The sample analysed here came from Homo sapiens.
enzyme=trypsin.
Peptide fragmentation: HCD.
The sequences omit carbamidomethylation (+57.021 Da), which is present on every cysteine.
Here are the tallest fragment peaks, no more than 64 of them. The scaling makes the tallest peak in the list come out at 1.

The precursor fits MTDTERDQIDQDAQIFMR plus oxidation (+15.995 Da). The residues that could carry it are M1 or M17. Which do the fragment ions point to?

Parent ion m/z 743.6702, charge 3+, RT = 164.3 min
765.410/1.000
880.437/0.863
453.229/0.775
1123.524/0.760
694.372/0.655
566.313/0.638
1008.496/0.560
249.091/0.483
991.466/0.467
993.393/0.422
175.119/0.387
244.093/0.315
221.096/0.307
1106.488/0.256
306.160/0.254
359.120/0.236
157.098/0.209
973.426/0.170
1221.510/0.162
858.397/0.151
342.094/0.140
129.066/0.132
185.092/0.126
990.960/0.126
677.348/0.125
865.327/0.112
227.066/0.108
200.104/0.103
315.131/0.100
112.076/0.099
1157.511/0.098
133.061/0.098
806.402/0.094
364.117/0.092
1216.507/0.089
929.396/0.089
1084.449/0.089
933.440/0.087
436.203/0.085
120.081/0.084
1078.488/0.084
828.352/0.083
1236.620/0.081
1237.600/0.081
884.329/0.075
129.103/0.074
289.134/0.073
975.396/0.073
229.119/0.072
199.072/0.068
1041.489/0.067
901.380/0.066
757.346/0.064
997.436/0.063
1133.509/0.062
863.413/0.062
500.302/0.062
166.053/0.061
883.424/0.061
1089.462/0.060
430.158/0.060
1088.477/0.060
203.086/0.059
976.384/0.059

For y3 at 453.229, y6 at 765.410 and y7 at 880.437, M1 gives a match and placement on M17 gives none. With the modification at M1, the peptide reads M(+15.99)TDTERDQIDQDAQIFMR.

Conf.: very high, 99%
Identified fragments: y1 +R = 175.119, y2 +M = 306.160, y3 +F = 453.229, y4 +I = 566.313, y5 +Q = 694.372, y6 +A = 765.410, y7 +D = 880.437, y8 +Q = 1008.496, y9 +D = 1123.524, y15++ = 933.440, y16++ +D = 990.960, y17++ +T = 1041.489, b2 +M(+15.99)T = 249.091, b3 +D = 364.117, b8 = 993.393, b9 +I = 1106.488, b10 +D = 1221.510, y2-NH3 = 289.134, y3-NH3 = 436.203, y5-NH3 = 677.348, y7-NH3 = 863.413, y8-NH3 = 991.466, b2-CH4SO = 185.092, b8-CH4SO = 929.396, b9-H2O = 1088.477, b9-NH3 = 1089.462, b10-CH4SO = 1157.511, a2 = 221.096, a9 = 1078.488, internal AQ = 200.104, internal ID = 229.119, internal DQ = 244.093, internal QDA = 315.131, internal DQD = 359.120, internal DQDA = 430.158, Imm-F = 120.081